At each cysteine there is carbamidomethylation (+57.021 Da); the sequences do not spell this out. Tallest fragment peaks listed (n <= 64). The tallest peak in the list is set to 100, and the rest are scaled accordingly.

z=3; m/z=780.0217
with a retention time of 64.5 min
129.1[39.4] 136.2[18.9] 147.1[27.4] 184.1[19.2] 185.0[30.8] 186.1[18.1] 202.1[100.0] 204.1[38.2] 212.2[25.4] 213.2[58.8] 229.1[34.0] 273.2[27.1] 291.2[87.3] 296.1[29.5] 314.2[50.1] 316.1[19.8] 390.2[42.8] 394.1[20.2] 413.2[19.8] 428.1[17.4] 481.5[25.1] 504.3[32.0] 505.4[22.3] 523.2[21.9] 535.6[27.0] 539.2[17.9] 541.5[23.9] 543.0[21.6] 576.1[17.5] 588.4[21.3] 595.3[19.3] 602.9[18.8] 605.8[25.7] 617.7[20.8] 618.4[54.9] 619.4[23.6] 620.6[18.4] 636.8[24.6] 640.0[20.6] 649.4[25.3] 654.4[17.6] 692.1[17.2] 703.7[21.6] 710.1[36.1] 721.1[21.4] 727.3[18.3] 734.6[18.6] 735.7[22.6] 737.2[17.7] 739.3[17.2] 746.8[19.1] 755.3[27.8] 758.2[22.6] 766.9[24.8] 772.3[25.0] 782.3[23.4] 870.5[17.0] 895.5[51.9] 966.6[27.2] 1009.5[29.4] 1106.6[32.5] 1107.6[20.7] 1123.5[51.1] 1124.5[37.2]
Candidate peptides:
  SNASNNSNPDTINNNYNNVSGK (99%)
Calculated mass: 2337.0218 Da
Precursor error: +9.2 ppm
Bond coverage: 12 of 21
Neutral mass: 2337.043 Da
Fragment annotation:
- y_1, 147.1
- y_2, 204.1
- y_3, 291.2
- y_4, 390.2
- y_5, 504.3
- y_6, 618.4
- y_8, 895.5
- y_9, 1009.5
- y_10, 1123.5
- b_2, 202.1
- b_3, 273.2
- b_6, 588.4
- y_1-H2O, 129.1
- y_10-NH3, 1106.6
- b_2-H2O, 184.1
- b_2-NH3, 185.0
- b_11-H2O²⁺, 543.0
- imm Y, 136.2
- y_6 13C, 619.4
- y_10-NH3 13C, 1107.6
- y_10 13C, 1124.5

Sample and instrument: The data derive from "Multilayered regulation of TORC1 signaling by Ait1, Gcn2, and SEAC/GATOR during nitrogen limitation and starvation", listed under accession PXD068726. The sample was taken from Saccharomyces cerevisiae. The digestion used trypsin. Run on Orbitrap Fusion Lumos. Low-resolution MS/MS; allow 0.5 m/z on fragment masses.